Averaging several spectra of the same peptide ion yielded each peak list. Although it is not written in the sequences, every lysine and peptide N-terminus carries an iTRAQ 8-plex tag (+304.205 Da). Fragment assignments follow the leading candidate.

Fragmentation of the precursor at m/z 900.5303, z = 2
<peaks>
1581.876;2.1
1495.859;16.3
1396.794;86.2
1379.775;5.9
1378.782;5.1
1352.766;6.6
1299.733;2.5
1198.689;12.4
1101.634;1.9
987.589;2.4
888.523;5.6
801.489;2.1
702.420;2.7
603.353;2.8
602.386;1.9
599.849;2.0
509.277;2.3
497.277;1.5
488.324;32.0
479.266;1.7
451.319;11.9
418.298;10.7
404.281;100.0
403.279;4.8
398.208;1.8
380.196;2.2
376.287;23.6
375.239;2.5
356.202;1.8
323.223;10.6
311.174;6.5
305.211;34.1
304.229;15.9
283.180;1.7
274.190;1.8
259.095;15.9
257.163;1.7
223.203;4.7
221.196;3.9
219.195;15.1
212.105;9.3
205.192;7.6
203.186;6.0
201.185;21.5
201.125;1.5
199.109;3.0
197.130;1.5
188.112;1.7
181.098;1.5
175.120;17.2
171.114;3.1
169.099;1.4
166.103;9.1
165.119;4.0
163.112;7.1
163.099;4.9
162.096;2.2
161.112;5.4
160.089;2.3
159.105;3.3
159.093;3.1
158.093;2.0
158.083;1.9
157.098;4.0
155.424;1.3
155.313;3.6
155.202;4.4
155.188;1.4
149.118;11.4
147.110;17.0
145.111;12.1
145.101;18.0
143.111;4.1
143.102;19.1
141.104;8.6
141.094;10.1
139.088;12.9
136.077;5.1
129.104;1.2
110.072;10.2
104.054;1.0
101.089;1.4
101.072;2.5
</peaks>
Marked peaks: y1 (175.120), y2 (274.190), y3 (375.239), y4 (488.324), y5 (603.353), y6 (702.420), y7 (801.489), y8 (888.523), y9 (987.589), y10 (1101.634), y11 (1198.689), y11++ (599.849), y12 (1299.733), y13 (1396.794), b1 (404.281), b3 (602.386), y1-NH3 (158.093), y2-NH3 (257.163), y13-H2O (1378.782), y13-NH3 (1379.775), a1 (376.287), int PT-CO (171.114), int PT-H2O (181.098), int PT (199.109), int TV (201.125), int PN (212.105), int PNV (311.174), int PNVS (398.208), int PNVSV (497.277), int PTPNV (509.277), tag ion (305.211)
Interpretation: VPTPNVSVVDLTVR 99%
Modifications: only the fixed ones
Chemical formula: C73[13C]7H138N21[15N]O24
Calculated monoisotopic mass: 1799.0460 Da
Explained intensity: 51%
Taxon: Escherichia coli
Stretches of unproven order: none

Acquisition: Source species: Escherichia coli. For these spectra the fragmentation method was HCD.